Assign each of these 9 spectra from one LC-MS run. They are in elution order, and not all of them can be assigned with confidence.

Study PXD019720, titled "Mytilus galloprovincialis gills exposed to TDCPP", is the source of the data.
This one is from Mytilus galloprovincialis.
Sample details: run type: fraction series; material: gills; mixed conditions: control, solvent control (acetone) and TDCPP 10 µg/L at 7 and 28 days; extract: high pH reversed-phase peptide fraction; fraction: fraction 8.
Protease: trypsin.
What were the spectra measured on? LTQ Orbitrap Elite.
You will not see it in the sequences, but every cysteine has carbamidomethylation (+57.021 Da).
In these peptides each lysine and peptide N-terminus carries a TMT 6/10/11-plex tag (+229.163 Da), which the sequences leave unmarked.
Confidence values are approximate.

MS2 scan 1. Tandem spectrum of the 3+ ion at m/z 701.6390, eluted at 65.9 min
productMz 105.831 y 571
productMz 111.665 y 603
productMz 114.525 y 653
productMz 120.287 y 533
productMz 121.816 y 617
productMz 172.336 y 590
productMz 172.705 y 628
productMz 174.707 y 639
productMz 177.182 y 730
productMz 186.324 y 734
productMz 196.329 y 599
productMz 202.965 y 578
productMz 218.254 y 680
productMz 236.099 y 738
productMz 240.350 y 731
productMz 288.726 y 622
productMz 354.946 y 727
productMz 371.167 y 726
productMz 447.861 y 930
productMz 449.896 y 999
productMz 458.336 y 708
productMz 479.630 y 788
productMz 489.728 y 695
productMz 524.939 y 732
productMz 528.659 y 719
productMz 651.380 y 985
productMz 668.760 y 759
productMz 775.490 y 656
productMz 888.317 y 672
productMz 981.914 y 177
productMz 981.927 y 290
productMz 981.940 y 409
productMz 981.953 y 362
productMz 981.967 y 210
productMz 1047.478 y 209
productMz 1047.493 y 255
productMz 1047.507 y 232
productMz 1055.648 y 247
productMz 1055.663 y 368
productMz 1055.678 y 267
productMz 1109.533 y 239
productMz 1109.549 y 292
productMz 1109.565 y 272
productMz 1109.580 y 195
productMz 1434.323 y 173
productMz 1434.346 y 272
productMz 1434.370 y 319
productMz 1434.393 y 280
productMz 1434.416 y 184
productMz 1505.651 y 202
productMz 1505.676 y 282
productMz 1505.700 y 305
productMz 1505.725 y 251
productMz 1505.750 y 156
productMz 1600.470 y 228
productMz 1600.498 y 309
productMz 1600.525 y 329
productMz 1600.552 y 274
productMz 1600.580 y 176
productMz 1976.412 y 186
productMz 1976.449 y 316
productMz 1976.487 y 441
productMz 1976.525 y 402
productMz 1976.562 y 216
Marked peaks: no assignments
Candidate: not identified

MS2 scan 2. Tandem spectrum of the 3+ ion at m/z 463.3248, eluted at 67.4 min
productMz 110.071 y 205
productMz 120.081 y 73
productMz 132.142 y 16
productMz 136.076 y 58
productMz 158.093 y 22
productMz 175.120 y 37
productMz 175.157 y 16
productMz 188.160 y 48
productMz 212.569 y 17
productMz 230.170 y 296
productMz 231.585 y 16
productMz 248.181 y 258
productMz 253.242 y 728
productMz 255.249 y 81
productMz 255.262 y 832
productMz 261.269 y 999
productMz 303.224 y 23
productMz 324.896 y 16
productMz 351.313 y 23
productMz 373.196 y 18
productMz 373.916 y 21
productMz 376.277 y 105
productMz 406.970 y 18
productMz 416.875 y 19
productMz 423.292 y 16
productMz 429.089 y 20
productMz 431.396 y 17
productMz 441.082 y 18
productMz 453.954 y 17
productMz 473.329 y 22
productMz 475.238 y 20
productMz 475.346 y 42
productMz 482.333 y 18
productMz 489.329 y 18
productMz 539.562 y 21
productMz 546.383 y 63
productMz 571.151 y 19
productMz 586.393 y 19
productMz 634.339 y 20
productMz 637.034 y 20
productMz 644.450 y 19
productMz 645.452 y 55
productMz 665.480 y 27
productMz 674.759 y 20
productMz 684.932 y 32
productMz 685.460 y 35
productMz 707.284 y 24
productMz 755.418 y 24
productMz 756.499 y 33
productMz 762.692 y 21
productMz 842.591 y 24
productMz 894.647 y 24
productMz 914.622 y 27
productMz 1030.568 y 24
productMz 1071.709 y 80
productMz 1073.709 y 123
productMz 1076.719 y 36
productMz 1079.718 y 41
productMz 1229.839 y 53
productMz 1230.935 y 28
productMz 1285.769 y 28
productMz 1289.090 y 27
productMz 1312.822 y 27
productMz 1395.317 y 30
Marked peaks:
| m/z | ion |
|---|---|
| 230.170 | whole tag |
| 376.277 | y1 |
| 475.346 | y2 |
| 546.383 | y3 |
| 644.450 | b2 |
| 645.452 | y4 |
| 842.591 | b4 |
Candidate: GKVVAVK (prob. 85%) / other (prob. 15%)

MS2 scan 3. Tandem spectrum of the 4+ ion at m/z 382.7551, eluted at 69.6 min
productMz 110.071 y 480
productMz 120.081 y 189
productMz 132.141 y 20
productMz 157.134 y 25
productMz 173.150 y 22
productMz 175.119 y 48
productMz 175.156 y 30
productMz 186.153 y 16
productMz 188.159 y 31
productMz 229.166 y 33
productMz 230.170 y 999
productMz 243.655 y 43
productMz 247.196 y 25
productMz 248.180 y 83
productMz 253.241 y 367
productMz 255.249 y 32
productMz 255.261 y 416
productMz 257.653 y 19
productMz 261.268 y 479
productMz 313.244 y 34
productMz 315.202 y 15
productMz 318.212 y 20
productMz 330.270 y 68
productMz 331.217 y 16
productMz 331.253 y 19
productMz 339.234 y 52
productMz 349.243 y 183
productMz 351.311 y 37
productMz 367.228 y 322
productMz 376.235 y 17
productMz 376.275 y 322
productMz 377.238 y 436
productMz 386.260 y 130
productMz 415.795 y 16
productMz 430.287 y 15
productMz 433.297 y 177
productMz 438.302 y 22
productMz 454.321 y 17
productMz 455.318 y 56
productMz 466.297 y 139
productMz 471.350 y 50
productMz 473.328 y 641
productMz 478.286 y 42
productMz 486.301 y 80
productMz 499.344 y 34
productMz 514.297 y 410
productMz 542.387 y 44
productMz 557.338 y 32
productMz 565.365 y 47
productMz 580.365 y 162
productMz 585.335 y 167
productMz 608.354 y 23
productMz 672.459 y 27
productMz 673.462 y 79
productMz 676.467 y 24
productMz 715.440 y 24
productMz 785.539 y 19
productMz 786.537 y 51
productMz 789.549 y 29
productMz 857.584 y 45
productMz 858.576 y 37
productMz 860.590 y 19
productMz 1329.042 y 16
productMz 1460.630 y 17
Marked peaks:
| m/z | ion |
|---|---|
| 110.071 | Imm-H |
| 120.081 | Imm-F |
| 230.170 | whole tag |
| 257.653 | b2^2+ |
| 349.243 | a1 |
| 376.275 | y1 |
| 377.238 | b1 |
| 415.795 | y3^2+ |
| 455.318 | y2-H2O |
| 473.328 | y2 |
| 486.301 | a2 |
| 499.344 | y5-NH3^2+ |
| 514.297 | b2 |
| 542.387 | int. ALK |
| 557.338 | a3 |
| 585.335 | b3 |
Candidate: FHALKPK (prob. 90%)

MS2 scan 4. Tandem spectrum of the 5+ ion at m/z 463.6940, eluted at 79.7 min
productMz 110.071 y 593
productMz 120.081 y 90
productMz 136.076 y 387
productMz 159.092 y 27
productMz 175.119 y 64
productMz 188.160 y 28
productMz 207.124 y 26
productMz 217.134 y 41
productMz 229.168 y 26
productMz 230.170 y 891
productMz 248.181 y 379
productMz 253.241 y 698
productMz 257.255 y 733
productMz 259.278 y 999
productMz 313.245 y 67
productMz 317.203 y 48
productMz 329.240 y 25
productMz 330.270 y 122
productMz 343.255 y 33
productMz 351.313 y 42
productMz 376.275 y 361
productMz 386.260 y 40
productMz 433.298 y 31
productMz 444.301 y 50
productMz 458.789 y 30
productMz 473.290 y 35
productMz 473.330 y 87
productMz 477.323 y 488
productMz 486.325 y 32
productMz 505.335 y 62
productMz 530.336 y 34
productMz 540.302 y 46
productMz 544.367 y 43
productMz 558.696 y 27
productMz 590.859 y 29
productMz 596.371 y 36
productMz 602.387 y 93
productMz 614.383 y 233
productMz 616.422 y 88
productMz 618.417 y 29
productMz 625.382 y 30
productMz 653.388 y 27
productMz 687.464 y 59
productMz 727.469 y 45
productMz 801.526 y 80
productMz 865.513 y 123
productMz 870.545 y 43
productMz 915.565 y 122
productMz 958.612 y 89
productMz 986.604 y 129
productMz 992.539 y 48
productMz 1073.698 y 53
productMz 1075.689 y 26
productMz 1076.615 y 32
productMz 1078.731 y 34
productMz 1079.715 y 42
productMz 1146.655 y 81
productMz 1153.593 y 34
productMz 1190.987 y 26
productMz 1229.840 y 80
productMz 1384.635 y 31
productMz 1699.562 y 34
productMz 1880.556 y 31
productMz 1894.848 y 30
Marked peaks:
| m/z | ion |
|---|---|
| 110.071 | Imm-H |
| 120.081 | Imm-F |
| 230.170 | whole tag |
| 329.240 | b1 |
| 376.275 | y1 |
| 477.323 | y2 |
| 596.371 | y3-H2O |
| 602.387 | int. PFK |
| 614.383 | y3 |
| 618.417 | int. FKI |
| 727.469 | y4 |
| 801.526 | b3 |
| 915.565 | b4 |
| 958.612 | a5 |
| 986.604 | b5 |
Candidate: VKDNAPFKIHTK (prob. 99%)

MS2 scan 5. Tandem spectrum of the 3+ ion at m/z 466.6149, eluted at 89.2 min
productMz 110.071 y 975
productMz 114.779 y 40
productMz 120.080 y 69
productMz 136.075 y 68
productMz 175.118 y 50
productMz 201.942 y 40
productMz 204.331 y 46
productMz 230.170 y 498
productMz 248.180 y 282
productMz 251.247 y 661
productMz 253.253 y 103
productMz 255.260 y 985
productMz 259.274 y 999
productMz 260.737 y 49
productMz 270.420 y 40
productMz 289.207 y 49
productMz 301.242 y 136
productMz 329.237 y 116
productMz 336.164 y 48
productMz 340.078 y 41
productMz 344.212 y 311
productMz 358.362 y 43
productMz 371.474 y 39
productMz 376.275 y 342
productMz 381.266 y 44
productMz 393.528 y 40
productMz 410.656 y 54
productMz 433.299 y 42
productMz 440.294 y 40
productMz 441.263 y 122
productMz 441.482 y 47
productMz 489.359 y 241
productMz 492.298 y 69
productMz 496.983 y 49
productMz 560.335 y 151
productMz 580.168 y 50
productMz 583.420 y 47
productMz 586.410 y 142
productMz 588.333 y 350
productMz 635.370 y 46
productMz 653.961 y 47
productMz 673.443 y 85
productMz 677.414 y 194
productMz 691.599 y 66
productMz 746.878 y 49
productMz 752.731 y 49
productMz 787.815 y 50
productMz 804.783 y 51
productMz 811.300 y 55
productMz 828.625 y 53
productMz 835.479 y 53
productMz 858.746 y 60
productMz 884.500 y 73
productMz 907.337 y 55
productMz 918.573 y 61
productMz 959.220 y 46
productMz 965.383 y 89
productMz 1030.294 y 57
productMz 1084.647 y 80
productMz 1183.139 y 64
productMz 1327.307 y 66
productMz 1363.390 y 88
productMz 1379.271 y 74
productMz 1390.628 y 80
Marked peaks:
| m/z | ion |
|---|---|
| 110.071 | Imm-H |
| 120.080 | Imm-F |
| 230.170 | whole tag |
| 344.212 | b1 |
| 376.275 | y1 |
| 441.263 | b2 |
| 489.359 | y2 |
| 560.335 | a3 |
| 586.410 | y3 |
| 588.333 | b3 |
| 673.443 | y4 |
Candidate: NPFHSPLK (prob. 95%)

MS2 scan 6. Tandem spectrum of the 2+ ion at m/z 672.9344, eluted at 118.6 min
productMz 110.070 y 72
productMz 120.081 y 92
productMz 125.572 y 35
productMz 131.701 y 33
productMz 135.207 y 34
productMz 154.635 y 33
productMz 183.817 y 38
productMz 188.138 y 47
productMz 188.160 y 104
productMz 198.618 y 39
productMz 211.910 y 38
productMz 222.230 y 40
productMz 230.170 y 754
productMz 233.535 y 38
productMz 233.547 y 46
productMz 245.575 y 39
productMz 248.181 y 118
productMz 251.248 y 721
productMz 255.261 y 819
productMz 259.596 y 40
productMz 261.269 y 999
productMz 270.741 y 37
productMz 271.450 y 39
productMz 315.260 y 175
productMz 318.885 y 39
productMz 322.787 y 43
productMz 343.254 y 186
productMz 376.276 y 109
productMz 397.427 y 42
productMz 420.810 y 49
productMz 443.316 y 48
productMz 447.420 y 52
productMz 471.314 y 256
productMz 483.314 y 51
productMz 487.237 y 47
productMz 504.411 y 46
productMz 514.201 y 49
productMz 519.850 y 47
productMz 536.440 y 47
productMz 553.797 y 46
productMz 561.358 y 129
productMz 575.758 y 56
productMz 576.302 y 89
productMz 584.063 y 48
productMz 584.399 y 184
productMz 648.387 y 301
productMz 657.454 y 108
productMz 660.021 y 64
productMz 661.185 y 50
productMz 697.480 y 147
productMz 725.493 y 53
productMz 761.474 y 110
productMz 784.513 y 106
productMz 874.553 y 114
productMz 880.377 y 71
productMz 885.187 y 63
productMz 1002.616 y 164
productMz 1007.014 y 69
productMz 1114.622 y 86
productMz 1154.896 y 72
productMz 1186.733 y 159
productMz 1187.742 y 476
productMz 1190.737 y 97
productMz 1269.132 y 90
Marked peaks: no assignments
Candidate: no confident match

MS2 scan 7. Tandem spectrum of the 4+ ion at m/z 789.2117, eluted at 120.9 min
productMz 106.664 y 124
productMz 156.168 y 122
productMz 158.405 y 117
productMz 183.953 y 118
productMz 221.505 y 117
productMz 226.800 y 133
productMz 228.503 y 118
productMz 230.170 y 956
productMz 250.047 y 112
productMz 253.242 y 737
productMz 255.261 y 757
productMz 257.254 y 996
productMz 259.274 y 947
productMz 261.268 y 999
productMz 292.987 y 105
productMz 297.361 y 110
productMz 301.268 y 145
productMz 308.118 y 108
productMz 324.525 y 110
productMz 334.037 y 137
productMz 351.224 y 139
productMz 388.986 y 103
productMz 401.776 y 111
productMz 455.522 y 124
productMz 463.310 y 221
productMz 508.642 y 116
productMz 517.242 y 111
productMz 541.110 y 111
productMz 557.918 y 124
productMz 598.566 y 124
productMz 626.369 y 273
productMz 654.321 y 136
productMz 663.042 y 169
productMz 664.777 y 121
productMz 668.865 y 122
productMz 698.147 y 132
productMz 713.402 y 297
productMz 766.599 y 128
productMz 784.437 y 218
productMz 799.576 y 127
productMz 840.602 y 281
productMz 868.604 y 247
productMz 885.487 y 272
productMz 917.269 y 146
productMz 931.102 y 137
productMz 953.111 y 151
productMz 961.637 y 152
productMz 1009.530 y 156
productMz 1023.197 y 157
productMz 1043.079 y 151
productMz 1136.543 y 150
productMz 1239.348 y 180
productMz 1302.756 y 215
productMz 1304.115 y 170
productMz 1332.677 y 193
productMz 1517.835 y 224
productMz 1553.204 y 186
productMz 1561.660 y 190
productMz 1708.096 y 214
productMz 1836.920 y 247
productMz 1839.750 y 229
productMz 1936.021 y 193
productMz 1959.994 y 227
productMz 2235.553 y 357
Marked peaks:
| m/z | ion |
|---|---|
| 230.170 | whole tag |
| 463.310 | y2 |
| 626.369 | y3 |
| 713.402 | y4 |
| 784.437 | y5 |
| 840.602 | a4 |
| 868.604 | b4 |
| 885.487 | y6 |
Candidate: LKPAPPPPPERPYSIAVTASYSK (prob. 90%)

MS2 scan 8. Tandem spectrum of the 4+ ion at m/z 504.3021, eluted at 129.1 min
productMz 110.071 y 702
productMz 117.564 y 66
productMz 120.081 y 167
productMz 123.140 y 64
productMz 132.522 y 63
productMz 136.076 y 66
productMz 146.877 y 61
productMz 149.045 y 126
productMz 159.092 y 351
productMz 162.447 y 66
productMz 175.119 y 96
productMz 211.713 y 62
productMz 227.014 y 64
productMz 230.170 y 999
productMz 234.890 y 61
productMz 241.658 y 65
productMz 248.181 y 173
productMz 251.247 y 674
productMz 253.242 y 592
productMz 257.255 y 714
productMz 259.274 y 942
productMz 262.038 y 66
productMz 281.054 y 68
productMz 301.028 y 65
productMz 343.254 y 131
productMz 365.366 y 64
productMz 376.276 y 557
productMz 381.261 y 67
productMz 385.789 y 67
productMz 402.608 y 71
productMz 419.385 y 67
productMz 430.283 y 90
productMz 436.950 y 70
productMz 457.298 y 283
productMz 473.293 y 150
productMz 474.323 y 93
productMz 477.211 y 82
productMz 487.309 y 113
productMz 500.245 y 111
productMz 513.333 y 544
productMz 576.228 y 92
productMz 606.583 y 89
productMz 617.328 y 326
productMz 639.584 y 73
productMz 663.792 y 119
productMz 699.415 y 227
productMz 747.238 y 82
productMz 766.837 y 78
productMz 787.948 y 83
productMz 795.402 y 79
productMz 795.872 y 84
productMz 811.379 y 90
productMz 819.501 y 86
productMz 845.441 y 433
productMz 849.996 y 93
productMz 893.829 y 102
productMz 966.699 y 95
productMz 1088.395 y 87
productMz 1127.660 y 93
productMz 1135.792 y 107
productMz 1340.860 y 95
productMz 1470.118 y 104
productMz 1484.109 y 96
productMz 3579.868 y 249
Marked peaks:
| m/z | ion |
|---|---|
| 110.071 | Imm-H |
| 159.092 | Imm-W |
| 230.170 | whole tag |
| 343.254 | b1 |
| 376.276 | y1 |
| 457.298 | b2 |
| 513.333 | y2 |
| 617.328 | b3 |
| 699.415 | y3 |
| 845.441 | b5 |
Candidate: LNCLDKIWHK (prob. 98%)

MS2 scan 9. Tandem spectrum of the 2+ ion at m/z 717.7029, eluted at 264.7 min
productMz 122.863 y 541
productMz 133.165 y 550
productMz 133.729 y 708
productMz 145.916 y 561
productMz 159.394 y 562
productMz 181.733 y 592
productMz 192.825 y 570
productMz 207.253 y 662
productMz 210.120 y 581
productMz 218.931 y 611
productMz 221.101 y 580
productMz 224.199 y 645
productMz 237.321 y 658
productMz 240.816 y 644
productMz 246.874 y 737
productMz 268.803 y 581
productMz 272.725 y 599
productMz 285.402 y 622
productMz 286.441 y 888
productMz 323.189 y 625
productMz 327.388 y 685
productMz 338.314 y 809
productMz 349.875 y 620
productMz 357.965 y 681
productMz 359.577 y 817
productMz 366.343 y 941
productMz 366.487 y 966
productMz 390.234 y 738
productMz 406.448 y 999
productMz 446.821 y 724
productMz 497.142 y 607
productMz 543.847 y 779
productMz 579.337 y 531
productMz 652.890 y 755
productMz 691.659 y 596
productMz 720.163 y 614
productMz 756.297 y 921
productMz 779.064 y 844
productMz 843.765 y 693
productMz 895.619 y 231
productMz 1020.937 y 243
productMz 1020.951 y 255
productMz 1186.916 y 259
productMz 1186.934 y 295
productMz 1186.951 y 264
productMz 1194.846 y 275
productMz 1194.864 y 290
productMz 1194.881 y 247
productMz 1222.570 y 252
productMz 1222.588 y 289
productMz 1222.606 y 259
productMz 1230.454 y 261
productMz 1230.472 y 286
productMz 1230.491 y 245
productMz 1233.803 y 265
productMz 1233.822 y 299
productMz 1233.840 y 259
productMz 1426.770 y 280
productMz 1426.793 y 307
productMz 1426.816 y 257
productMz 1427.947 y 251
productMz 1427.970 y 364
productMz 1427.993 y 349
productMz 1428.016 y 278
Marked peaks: no assignments
Candidate: not identified